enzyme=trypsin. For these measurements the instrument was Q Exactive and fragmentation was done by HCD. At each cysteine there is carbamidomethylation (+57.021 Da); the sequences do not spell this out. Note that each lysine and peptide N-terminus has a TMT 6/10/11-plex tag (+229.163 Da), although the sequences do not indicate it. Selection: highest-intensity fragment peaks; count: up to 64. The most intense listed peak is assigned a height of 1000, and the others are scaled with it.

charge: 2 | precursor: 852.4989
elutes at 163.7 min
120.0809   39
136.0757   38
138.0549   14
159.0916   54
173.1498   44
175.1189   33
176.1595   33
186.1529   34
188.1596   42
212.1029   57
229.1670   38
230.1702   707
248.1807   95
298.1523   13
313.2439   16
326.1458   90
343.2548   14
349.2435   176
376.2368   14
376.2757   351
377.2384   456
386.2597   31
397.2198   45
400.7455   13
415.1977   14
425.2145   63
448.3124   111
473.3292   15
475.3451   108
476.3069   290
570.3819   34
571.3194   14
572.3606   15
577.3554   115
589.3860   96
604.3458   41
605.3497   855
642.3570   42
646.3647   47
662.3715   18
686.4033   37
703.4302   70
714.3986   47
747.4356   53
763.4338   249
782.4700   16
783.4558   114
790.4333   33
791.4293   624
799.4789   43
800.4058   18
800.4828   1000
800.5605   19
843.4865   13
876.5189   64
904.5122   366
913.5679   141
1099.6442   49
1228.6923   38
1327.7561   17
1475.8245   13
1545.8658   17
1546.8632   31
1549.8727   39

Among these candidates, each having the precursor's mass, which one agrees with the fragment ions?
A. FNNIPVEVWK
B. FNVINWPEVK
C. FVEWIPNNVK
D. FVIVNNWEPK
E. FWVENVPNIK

Candidate C: FVEWIPNNVK.

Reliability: 99%
Fragment assignments:
120.08: immonium F
159.09: immonium W
212.10: internal PN
230.17: intact tag
326.15: internal PNN
349.24: a1
376.28: y1
377.24: b1
400.75: y5²⁺
415.20: internal VEW
425.21: internal PNNV
448.31: a2
475.35: y2
476.31: b2
572.36: y3-NH3
577.36: a3
589.39: y3
605.35: b3
686.40: y4-NH3
703.43: y4
763.43: a4
783.46: y5-NH3
791.43: b4
800.48: y5
843.49: prec-H2O²⁺
876.52: a5
904.51: b5
913.57: y6
1099.64: y7
1228.69: y8
1327.76: y9